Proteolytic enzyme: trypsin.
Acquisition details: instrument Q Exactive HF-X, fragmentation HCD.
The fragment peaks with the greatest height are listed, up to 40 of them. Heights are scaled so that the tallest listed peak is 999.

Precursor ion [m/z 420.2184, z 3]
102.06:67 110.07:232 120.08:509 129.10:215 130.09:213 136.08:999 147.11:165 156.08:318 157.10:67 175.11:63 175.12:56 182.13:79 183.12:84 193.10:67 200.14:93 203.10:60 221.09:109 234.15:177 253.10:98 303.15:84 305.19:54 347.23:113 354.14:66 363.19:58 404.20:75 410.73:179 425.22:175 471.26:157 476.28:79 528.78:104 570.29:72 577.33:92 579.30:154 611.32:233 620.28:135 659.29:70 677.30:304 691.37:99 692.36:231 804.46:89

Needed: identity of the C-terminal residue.
Lysine, i.e. K.

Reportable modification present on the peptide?
No reportable modification.

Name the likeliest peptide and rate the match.
1. TTDHLNTELSK	almost certain

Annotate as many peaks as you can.
Imm-E at 102.06, Imm-H at 110.07, y1-H2O at 129.10, y1-NH3 at 130.09, y1 at 147.11, a2 at 175.11, b2 at 203.10, y2 at 234.15, y3 at 347.23, internal-TDH at 354.14, y8^2 at 471.26, y4 at 476.28, y9^2 at 528.78, y10-H2O^2 at 570.29, y5 at 577.33, y10^2 at 579.30, y6 at 691.37, y7 at 804.46

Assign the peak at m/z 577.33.
The ion y5 accounts for m/z 577.33: the last 5 residues (TELSK), charge 1+.